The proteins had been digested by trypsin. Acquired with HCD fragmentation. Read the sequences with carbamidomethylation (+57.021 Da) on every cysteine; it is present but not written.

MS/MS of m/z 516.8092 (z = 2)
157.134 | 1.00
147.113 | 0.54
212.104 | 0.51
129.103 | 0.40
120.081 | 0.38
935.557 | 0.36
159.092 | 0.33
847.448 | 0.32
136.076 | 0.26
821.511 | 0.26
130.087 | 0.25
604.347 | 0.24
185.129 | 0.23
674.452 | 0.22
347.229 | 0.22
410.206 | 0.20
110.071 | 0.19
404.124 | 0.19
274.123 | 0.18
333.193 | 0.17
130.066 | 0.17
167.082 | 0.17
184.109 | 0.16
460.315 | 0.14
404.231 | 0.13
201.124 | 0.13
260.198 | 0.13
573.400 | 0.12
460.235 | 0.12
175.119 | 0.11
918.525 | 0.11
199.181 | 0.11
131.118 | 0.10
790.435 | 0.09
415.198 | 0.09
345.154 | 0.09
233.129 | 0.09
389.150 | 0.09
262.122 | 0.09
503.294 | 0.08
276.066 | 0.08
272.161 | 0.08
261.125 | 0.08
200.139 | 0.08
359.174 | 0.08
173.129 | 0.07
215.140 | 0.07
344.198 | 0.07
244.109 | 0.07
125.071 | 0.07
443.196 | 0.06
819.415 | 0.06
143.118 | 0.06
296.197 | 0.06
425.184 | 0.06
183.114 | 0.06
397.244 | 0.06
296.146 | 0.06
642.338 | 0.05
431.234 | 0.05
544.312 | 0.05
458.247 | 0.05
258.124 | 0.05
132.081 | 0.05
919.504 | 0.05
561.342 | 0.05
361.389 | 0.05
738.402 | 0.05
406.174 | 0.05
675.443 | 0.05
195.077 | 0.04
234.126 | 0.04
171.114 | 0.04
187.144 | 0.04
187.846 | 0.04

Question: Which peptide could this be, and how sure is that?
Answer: PNFTLISIK (99%)

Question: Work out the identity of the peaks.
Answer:
- 147.113: y1 +K
- 260.198: y2 +I
- 347.229: y3 +S
- 460.315: y4 +I
- 573.400: y5 +L
- 674.452: y6 +T
- 821.511: y7 +F
- 935.557: y8 +N
- 212.104: b2 +PN
- 359.174: b3 +F
- 129.103: y1-18
- 130.087: y1-17
- 918.525: y8-17
- 195.077: b2-17
- 443.196: b4-17
- 184.109: a2
- 120.081: immonium F

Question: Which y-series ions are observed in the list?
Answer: y1, y2, y3, y4, y5, y6, y7 and y8.

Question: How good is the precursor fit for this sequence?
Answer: We calculate m/z 516.8080, so the error is +2.2 ppm.